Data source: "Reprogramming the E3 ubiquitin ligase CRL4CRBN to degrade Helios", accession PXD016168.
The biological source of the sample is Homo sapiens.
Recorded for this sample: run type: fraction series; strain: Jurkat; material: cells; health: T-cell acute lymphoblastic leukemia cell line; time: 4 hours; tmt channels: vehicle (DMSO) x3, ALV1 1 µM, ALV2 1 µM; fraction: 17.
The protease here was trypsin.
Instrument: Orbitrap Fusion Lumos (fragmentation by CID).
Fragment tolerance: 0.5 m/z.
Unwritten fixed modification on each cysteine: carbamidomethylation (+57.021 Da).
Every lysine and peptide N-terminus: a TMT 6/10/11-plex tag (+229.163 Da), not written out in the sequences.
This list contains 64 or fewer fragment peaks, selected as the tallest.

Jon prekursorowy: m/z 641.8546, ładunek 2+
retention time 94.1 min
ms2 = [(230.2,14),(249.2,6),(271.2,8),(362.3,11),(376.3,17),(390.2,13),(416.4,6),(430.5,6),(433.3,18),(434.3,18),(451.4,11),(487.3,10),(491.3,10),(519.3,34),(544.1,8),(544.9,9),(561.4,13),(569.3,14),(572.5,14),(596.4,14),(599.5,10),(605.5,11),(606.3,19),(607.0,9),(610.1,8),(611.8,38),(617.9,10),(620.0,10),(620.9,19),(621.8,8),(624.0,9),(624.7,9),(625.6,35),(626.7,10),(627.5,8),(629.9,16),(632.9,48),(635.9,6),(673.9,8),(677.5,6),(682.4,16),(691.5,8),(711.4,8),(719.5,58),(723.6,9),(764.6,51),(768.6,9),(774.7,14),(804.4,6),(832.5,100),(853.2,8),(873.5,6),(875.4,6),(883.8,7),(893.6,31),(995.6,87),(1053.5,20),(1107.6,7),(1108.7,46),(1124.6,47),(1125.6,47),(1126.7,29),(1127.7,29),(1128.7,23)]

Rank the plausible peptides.
CESLLYLR
Assignment confidence: 99%

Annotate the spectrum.
451.4 [y3] | 677.5 [y5] | 764.6 [y6] | 893.6 [y7] | 390.2 [b1] | 519.3 [b2] | 606.3 [b3] | 719.5 [b4] | 832.5 [b5] | 995.6 [b6] | 1108.7 [b7] | 271.2 [y2-NH3] | 433.3 [y3-H2O] | 362.3 [a1] | 491.3 [a2] | 691.5 [a4] | 632.9 [prec-H2O^2+]

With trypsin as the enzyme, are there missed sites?
Missed sites: 0.

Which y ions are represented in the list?
y3, y5, y6 and y7.

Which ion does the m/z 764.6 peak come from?
m/z 764.6 is labelled y6, which refers to the last 6 residues (SLLYLR), charge 1+.

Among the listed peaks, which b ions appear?
b1, b2, b3, b4, b5, b6 and b7.